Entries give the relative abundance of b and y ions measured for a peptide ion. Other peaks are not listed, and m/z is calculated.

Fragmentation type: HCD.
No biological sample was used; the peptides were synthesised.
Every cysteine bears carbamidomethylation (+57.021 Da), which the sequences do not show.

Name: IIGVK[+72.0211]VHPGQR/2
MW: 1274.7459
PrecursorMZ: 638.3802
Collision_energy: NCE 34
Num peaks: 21
175.119 24 y1
227.175 22 b2
284.197 27 b3
297.659 3 y5++
303.178 3 y2
360.199 5 y3
383.265 4 b4
447.251 21 y7++
457.252 90 y4
496.785 7 y8++
525.296 45 y9++
581.838 23 y10++
583.381 5 b5
594.311 58 y5
682.450 3 b6
693.379 49 y6
819.509 7 b7
893.495 57 y7
992.564 7 y8
1049.585 100 y9
1162.669 5 y10

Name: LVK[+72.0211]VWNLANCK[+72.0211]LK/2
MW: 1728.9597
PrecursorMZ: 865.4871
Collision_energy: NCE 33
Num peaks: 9
147.113 8 y1
213.160 11 b2
260.197 5 y2
413.276 100 b3
460.313 10 y3
512.344 11 b4
698.424 2 b5
812.466 2 b6
925.551 2 b7

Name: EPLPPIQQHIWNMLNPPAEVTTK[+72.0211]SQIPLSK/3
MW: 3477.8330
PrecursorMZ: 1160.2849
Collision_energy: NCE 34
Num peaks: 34
147.113 5 y1
227.103 10 b2
234.145 32 y2
340.187 5 b3
347.229 7 y3
437.239 3 b4
444.282 100 y4
520.780 1 b9++
557.366 9 y5
670.362 1 b11++
685.424 3 y6
727.383 3 b12++
772.456 13 y7
785.938 2 y14++
792.903 2 b13++
834.464 23 y15++
903.493 6 b8
972.572 5 y8
1040.552 5 b9
1073.620 7 y9
1153.636 6 b10
1163.609 1 y20++
1174.668 9 y10
1273.736 6 y11
1339.716 6 b11
1397.715 2 b24++
1402.779 2 y12
1453.759 3 b12
1570.869 8 y14
1584.799 2 b13
1667.921 12 y15
1697.883 2 b14
1781.964 1 y16
1811.926 3 b15

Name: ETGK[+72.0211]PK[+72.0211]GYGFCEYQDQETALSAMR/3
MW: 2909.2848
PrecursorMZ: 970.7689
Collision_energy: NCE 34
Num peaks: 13
175.119 100 y1
377.197 23 y3
464.229 74 y4
488.235 17 b4
577.313 28 y5
648.350 34 y6
749.397 68 y7
878.440 46 y8
1006.499 38 y9
1121.526 96 y10
1249.584 53 y11
1412.647 26 y12
1541.690 13 y13

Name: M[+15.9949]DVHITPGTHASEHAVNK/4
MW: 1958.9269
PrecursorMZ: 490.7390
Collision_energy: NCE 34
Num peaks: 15
147.113 95 y1
261.156 86 y2
360.224 21 y3
365.184 29 y10+++
416.542 49 y12+++
431.261 50 y4
496.749 26 y9++
499.197 41 b4
547.273 22 y10++
575.784 33 y11++
624.310 100 y12++
674.834 27 y13++
696.814 26 b13++
784.395 23 y7
855.432 36 y8

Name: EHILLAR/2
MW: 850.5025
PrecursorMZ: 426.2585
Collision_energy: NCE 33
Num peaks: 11
175.119 28 y1
246.156 13 y2
267.109 49 b2
359.240 25 y3
361.737 17 y6++
380.193 14 b3
472.324 71 y4
493.277 1 b4
585.408 100 y5
606.361 1 b5
722.467 2 y6

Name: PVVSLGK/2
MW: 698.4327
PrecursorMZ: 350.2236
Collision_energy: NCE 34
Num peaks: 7
147.113 90 y1
197.128 10 b2
204.134 100 y2
296.197 17 b3
317.218 13 y3
383.229 7 b4
404.250 4 y4

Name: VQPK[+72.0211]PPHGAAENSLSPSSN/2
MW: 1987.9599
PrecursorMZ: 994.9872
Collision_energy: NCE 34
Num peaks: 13
133.061 12 y1
220.093 22 y2
228.134 25 b2
307.125 13 y3
404.178 100 y4
491.210 28 y5
984.526 3 b9
1270.566 5 y13
1367.619 4 y14
1464.671 23 y15
1498.765 6 b14
1585.797 11 b15
1761.840 4 y17

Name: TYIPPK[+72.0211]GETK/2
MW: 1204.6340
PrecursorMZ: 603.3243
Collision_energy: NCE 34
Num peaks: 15
147.113 6 y1
248.160 4 y2
265.118 51 b2
366.200 2 y6++
378.202 2 b3
414.727 30 y7++
415.226 11 b7++
434.225 3 y4
471.269 1 y8++
475.255 1 b4
634.341 4 y5
731.393 24 y6
828.446 100 y7
829.445 38 b7
941.530 8 y8

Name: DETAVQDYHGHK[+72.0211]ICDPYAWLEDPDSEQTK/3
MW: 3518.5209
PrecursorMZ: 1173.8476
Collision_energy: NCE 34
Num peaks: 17
147.113 10 y1
245.077 21 b2
248.160 8 y2
346.124 23 b3
417.162 20 b4
516.230 13 b5
592.294 25 y5
727.321 18 b12++
783.863 12 b13++
804.373 100 y7
919.400 20 y8
922.379 25 b8
1048.443 23 y9
1161.527 26 y10
1253.518 8 b11
1347.606 23 y11
1418.643 9 y12

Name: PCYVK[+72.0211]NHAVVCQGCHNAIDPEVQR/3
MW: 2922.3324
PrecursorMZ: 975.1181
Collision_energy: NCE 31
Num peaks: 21
175.119 8 y1
303.178 2 y2
372.188 3 y6++
402.246 8 y3
521.742 2 b8++
531.289 2 y4
589.799 10 y10++
628.341 100 y5
698.325 6 y12++
743.368 13 y6
842.370 4 y14++
856.452 15 y7
927.489 14 y8
976.957 2 y17++
1041.532 6 y9
1042.477 2 b8
1045.486 1 y18++
1102.508 8 y19++
1178.591 6 y10
1252.100 1 y21++
1528.703 1 b12

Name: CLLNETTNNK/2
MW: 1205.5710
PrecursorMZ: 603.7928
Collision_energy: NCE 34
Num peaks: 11
147.113 19 y1
261.156 12 y2
274.122 76 b2
375.199 20 y3
387.206 21 b3
476.246 28 y4
501.249 10 b4
577.294 35 y5
706.337 23 y6
820.380 66 y7
933.464 100 y8